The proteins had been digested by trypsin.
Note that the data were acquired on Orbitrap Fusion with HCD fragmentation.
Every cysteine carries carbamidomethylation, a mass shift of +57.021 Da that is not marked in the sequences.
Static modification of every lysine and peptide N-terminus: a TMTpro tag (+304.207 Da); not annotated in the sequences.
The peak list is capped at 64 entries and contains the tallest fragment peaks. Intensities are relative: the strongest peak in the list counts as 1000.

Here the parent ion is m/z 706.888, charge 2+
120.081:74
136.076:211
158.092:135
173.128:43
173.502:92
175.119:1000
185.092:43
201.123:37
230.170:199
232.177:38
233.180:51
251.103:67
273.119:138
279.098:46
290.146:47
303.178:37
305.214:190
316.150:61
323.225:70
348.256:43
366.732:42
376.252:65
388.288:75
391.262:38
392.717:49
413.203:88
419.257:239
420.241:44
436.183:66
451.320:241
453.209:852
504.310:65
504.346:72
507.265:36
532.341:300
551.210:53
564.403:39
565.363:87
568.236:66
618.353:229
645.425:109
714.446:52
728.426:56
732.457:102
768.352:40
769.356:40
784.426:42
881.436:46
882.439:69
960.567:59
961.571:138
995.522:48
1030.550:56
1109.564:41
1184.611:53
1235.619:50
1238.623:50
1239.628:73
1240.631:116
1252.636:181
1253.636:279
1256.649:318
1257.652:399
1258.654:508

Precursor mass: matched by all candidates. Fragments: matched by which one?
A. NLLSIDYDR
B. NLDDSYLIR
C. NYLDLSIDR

A. Match counts for b and y ions: 11 for A, 4 for B and 3 for C.

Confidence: 0.99
Annotated peaks: y1 at 175.119 | y2 at 290.146 | y3 at 453.209 | y4 at 568.236 | y6 at 768.352 | y7 at 881.436 | b1 at 419.257 | b2 at 532.341 | b3 at 645.425 | b4 at 732.457 | b6 at 960.567 | y1-NH3 at 158.092 | y2-NH3 at 273.119 | y3-NH3 at 436.183 | y4-NH3 at 551.210 | b4-H2O at 714.446 | a1 at 391.262 | a2 at 504.346 | internal-LS-CO at 173.128 | internal-LS at 201.123 | internal-DY-CO at 251.103 | internal-DY at 279.098 | internal-SID at 316.150 | immonium Y at 136.076 | whole tag at 305.214 | y6 M+1 at 769.356